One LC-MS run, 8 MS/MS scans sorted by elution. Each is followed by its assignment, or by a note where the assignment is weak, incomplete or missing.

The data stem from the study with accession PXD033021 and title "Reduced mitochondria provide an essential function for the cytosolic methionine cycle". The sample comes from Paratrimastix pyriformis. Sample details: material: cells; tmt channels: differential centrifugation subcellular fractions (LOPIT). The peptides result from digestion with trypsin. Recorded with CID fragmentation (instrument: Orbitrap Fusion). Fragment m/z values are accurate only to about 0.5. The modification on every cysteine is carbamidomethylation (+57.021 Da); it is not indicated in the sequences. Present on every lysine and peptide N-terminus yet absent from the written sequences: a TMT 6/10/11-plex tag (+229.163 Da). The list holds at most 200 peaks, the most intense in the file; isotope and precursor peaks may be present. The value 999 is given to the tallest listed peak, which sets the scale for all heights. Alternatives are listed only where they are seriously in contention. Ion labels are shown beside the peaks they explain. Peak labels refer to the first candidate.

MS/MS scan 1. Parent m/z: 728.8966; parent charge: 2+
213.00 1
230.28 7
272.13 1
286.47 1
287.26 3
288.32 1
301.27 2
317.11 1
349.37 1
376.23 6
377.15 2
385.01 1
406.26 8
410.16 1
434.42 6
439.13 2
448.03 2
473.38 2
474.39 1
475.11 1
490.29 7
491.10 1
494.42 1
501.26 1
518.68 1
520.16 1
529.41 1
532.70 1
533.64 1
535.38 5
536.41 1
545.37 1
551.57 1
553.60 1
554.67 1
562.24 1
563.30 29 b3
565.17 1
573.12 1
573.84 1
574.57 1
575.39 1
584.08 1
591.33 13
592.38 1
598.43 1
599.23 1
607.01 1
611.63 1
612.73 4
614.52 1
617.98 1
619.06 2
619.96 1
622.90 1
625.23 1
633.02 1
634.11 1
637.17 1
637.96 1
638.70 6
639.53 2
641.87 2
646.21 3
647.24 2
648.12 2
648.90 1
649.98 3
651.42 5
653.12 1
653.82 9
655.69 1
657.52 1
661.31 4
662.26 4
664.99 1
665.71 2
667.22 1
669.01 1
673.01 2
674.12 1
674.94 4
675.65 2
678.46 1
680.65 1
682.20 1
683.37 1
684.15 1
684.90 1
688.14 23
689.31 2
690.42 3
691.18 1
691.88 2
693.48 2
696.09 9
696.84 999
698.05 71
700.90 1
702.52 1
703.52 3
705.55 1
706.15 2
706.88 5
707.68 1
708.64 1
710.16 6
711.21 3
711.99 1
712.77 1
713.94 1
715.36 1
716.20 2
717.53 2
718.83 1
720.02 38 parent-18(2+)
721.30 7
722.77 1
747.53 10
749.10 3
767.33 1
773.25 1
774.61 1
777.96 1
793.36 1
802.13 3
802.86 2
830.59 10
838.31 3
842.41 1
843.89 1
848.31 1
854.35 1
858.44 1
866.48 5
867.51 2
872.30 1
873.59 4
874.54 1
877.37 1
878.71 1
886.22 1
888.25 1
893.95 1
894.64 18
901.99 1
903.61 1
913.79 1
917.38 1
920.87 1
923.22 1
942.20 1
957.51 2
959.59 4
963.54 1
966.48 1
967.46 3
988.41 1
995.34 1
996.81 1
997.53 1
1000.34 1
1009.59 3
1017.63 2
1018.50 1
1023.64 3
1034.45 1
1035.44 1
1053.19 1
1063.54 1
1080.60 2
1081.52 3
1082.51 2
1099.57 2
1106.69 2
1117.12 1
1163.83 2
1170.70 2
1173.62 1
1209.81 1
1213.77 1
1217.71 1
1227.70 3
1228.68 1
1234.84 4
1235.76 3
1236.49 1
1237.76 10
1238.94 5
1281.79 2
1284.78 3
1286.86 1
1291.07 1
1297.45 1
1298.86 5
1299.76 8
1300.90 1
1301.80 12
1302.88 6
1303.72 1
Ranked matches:
#1 GFEM(+15.99)GVTNK - moderate

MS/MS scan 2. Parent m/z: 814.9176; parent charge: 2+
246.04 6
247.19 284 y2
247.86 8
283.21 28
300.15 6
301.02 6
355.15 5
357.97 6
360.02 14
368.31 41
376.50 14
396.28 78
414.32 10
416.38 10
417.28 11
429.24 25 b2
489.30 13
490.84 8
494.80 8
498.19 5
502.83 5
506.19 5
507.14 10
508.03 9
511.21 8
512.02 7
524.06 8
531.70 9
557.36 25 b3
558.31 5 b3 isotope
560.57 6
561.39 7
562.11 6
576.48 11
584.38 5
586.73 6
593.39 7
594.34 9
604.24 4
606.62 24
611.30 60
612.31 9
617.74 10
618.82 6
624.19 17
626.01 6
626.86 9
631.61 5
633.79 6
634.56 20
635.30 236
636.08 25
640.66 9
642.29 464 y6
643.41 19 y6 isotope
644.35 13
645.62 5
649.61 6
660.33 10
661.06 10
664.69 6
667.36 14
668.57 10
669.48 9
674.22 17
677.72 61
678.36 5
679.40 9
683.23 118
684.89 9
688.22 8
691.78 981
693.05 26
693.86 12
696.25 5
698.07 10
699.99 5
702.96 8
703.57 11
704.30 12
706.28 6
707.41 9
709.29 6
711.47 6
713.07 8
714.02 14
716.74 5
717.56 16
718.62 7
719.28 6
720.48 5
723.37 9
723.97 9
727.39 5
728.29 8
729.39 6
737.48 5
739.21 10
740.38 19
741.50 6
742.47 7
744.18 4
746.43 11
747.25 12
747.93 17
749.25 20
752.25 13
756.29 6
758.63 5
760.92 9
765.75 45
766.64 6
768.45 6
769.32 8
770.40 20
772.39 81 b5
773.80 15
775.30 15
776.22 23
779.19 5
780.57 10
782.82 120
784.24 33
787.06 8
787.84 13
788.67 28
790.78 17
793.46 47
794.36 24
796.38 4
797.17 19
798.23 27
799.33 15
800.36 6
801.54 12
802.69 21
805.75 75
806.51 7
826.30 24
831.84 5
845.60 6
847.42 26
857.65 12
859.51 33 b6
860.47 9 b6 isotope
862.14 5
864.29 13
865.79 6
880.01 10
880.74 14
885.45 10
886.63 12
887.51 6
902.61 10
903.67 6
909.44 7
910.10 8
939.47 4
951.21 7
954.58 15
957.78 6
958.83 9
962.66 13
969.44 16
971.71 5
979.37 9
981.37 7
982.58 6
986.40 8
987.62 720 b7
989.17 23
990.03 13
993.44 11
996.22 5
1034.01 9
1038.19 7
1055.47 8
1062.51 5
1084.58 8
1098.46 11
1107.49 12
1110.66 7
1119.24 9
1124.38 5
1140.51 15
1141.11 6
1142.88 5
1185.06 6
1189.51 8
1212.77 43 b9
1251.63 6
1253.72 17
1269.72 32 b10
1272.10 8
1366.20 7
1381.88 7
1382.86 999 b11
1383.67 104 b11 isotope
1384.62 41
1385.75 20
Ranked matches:
#1 AQQSQSQPQGLPM - very high
Modifications: only the fixed ones | Precursor error: +1.0 ppm | Organism: Paratrimastix pyriformis

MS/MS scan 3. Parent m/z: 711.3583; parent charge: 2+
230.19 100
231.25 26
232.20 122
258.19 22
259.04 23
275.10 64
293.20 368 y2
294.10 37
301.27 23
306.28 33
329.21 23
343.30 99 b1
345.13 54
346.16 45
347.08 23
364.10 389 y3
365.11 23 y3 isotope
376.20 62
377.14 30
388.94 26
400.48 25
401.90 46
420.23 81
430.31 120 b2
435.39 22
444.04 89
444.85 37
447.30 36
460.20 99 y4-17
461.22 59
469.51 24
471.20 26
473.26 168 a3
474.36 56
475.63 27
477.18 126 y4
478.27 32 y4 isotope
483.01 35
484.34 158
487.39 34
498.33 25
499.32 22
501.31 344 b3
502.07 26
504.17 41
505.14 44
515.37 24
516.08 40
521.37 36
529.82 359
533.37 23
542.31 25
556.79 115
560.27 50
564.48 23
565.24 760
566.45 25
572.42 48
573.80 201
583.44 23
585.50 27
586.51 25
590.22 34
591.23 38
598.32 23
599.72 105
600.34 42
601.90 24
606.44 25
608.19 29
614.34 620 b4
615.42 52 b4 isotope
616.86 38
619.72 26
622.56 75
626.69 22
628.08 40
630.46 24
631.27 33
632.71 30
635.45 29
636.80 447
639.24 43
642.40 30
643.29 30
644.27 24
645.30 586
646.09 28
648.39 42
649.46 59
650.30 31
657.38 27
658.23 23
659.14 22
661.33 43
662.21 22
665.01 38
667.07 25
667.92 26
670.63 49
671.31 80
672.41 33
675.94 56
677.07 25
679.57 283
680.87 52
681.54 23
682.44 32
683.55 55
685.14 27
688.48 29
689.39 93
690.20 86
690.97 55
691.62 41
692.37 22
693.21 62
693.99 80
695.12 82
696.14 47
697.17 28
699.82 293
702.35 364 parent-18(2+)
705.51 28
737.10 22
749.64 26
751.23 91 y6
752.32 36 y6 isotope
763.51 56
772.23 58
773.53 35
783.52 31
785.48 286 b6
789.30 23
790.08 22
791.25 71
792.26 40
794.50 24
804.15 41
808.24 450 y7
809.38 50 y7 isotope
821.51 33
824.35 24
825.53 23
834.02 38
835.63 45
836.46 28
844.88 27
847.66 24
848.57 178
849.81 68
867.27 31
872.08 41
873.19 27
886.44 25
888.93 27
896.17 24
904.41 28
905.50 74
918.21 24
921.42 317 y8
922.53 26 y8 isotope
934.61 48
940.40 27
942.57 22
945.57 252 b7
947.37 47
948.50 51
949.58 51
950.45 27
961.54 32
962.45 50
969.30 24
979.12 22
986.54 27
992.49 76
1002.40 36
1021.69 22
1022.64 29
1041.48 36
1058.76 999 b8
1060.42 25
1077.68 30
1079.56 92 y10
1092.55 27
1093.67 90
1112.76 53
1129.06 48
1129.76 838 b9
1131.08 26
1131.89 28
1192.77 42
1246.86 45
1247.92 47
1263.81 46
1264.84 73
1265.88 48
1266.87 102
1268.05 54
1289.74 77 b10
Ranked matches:
#1 LSALGNCIACN - very high
Modifications: only the fixed ones | Precursor error: +1.0 ppm | Organism: Paratrimastix pyriformis

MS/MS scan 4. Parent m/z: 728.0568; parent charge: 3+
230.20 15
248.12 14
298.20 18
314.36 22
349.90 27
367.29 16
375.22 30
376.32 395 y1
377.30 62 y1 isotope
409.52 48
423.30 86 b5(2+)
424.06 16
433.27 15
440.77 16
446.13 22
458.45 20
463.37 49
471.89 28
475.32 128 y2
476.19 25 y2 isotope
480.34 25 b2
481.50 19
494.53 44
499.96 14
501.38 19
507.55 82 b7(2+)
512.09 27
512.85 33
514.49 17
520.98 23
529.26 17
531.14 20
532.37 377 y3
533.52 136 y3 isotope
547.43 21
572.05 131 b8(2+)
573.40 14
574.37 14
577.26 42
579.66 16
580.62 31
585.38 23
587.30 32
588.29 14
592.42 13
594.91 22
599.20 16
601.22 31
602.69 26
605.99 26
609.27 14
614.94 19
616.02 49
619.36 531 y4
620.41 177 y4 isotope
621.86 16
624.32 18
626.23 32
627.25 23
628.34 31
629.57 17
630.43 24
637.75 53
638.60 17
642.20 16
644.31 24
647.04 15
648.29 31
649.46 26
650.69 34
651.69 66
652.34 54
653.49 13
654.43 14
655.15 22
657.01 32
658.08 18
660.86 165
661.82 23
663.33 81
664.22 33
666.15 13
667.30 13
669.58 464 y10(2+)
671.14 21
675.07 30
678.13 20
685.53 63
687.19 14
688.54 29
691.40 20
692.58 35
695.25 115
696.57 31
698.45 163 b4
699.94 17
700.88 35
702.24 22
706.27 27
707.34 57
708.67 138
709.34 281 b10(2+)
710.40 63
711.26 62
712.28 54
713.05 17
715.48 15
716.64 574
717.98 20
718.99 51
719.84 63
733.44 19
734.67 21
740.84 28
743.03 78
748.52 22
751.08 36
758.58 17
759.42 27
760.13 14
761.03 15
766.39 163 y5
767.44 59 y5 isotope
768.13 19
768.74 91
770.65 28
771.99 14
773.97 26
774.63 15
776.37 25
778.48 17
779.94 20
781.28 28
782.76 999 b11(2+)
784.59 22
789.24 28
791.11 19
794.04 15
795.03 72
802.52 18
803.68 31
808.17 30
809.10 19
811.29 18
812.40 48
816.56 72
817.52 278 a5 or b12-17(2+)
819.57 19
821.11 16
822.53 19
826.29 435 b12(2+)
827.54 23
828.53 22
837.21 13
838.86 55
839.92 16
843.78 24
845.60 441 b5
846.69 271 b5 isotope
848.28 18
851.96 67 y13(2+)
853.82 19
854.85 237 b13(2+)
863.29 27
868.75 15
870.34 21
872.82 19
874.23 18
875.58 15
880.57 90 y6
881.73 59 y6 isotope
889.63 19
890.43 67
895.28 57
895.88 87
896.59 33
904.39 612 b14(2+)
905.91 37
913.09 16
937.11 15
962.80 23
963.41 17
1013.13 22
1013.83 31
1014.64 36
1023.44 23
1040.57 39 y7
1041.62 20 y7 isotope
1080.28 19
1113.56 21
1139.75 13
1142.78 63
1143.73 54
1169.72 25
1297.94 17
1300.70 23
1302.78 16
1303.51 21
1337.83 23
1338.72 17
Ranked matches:
#1 HLFAFPAECNFSGVK - very high
Modifications: only the fixed ones | Precursor error: +1.8 ppm | Organism: Paratrimastix pyriformis

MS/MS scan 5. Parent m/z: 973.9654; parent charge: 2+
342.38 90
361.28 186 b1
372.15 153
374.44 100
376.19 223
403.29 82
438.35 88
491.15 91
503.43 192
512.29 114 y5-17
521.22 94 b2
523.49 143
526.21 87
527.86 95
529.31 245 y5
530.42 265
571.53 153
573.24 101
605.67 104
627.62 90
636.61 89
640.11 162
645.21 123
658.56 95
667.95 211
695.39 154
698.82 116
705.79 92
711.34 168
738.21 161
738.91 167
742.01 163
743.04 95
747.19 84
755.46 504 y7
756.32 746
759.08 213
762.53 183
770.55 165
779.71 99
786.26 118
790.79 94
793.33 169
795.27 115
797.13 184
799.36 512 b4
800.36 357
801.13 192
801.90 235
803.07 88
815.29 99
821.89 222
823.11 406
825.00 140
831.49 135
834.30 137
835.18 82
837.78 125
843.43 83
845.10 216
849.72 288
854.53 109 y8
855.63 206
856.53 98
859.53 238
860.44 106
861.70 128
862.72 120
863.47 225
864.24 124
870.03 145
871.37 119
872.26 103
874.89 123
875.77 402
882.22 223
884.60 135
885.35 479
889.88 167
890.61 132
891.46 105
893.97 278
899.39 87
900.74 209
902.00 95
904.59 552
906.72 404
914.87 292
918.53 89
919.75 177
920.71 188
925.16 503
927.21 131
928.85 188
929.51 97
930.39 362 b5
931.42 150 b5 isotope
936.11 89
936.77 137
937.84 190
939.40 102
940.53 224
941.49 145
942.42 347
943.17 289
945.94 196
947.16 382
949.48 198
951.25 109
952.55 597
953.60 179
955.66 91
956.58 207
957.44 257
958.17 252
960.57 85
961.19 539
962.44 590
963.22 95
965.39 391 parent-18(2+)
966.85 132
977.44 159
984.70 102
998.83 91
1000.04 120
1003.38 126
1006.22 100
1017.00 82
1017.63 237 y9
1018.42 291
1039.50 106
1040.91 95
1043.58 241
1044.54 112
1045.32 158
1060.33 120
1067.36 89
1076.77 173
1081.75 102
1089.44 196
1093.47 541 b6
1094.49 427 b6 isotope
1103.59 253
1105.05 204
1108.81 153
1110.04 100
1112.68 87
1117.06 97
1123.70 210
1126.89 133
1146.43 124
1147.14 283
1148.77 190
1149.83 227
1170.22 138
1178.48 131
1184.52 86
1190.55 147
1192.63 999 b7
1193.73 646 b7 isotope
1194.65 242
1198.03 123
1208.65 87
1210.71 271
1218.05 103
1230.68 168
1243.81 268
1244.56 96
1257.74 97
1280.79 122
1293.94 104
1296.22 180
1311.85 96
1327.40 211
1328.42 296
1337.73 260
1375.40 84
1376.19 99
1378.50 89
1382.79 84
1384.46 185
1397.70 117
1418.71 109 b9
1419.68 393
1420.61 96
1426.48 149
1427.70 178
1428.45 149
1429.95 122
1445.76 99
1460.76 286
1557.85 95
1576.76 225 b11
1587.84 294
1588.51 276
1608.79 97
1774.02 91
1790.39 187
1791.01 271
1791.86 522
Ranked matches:
#1 MCFMMYVPQ(+0.98)GTPVR - moderate

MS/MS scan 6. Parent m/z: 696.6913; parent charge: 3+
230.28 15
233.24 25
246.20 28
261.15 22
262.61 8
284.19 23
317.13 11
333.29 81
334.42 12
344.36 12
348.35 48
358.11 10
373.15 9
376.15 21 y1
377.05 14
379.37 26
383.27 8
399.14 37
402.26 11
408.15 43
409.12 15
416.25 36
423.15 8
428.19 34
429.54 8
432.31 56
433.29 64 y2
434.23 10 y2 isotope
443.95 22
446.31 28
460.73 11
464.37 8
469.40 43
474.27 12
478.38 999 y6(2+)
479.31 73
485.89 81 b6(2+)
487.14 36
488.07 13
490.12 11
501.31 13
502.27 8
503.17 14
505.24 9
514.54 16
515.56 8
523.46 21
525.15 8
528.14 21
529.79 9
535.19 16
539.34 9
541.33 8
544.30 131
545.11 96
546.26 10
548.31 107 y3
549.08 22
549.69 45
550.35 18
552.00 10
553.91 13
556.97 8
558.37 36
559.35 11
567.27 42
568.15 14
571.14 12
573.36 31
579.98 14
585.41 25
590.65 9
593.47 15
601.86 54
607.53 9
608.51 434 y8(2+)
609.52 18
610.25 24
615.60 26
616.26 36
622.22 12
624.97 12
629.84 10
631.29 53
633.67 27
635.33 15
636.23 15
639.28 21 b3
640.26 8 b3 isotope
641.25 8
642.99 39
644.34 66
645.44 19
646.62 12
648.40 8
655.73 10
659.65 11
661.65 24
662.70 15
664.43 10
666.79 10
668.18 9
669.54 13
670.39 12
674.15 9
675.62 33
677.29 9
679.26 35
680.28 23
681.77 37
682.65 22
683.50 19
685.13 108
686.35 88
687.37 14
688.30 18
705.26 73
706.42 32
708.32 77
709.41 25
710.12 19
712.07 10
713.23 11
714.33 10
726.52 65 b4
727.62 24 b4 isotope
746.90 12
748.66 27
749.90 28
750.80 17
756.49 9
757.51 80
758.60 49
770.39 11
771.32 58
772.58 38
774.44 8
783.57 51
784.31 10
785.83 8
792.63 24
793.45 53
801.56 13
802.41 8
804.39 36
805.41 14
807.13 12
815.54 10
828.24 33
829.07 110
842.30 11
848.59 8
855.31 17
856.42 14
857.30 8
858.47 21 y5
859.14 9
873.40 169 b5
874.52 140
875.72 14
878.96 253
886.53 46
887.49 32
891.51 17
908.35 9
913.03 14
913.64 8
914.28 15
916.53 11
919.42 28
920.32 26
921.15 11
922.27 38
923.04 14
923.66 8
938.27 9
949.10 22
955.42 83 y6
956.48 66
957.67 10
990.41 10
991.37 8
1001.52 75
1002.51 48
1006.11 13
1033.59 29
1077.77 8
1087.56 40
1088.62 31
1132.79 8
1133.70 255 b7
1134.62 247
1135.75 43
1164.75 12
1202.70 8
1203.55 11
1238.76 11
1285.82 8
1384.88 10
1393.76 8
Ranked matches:
#1 YFVSFPYPYM(+15.99)N(+0.98)GK - very high
Modifications: oxidation on M10 and deamidation on N11 | Precursor error: +2.0 ppm | Organism: Paratrimastix pyriformis

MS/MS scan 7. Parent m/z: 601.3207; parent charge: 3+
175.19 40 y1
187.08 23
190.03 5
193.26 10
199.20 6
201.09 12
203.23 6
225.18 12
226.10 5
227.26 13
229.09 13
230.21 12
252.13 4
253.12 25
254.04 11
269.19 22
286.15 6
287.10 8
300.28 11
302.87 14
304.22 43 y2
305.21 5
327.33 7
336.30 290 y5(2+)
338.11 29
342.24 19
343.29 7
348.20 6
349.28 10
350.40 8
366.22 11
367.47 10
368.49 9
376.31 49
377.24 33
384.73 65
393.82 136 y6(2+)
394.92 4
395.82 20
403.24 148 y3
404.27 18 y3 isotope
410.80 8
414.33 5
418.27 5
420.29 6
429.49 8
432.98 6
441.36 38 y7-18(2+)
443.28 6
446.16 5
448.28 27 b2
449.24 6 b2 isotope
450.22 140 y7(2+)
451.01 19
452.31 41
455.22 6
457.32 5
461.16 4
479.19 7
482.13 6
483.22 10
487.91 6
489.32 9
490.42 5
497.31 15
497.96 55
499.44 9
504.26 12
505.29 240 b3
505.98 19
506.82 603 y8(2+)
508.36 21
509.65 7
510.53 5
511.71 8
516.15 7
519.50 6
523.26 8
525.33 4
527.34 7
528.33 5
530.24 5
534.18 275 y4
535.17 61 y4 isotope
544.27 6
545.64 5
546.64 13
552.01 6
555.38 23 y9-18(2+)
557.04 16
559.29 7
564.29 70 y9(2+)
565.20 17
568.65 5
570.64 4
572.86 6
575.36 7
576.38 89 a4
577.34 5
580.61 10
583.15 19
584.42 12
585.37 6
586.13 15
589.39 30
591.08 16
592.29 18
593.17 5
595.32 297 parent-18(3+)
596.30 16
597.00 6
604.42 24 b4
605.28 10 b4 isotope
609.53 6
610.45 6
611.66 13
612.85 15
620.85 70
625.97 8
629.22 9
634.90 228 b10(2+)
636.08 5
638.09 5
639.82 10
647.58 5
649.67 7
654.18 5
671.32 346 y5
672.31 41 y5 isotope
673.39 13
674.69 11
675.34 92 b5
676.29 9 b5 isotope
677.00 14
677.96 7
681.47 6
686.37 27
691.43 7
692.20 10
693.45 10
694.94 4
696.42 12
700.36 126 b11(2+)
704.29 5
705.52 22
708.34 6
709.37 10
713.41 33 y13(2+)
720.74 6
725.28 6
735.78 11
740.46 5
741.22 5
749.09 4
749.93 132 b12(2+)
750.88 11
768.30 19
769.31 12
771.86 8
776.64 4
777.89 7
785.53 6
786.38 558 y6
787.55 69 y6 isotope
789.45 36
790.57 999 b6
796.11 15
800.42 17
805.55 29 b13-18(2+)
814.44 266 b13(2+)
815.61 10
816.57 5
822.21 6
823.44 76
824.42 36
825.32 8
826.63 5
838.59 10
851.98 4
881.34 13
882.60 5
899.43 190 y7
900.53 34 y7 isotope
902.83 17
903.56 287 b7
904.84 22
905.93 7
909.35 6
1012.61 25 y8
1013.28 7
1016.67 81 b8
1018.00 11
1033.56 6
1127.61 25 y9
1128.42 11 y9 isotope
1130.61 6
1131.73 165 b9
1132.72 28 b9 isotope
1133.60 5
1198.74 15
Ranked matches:
#1 FAGVADLLN(+0.98)HMVER - very high
Modifications: deamidation on N9 | Precursor error: +0.4 ppm | Organism: Paratrimastix pyriformis

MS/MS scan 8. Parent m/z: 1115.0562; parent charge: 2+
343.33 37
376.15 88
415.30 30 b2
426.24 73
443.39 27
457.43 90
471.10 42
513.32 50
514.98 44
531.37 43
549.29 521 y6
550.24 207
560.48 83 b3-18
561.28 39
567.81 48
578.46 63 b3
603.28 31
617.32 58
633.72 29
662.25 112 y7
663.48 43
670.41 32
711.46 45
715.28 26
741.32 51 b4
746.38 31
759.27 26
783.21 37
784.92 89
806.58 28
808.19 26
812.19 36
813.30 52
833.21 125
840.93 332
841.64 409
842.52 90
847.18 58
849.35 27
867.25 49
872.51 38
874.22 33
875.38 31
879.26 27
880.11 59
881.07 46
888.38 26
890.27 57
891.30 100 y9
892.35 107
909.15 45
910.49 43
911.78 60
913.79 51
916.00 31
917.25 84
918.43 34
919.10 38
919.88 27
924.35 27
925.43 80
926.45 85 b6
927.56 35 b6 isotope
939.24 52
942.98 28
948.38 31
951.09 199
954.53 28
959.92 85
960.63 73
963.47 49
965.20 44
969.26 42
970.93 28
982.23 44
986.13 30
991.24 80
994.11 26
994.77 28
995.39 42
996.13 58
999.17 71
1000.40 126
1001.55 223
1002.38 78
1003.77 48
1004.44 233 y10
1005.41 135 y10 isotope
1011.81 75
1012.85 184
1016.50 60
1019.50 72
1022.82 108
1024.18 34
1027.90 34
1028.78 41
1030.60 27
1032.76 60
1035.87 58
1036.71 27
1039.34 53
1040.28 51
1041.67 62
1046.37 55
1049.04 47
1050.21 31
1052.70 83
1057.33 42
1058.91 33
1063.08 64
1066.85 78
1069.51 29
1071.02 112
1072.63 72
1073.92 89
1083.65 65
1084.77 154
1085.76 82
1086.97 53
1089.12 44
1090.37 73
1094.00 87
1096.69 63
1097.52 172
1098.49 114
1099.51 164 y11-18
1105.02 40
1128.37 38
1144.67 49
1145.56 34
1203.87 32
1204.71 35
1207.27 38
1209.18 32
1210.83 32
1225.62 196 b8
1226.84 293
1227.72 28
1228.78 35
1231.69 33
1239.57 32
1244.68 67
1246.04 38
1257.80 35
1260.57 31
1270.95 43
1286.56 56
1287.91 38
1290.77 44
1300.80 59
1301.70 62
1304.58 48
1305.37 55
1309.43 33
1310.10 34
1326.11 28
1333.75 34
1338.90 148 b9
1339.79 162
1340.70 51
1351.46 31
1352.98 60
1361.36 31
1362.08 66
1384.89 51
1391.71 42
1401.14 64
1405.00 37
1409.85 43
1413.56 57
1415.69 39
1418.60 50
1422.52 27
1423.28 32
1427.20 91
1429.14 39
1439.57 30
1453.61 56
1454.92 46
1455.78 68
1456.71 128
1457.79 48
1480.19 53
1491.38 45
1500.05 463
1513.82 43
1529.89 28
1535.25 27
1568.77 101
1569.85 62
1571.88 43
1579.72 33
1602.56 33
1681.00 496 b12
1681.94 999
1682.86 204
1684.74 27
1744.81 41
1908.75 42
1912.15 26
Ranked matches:
#1 QGYYANWILDNLPSASTS - moderate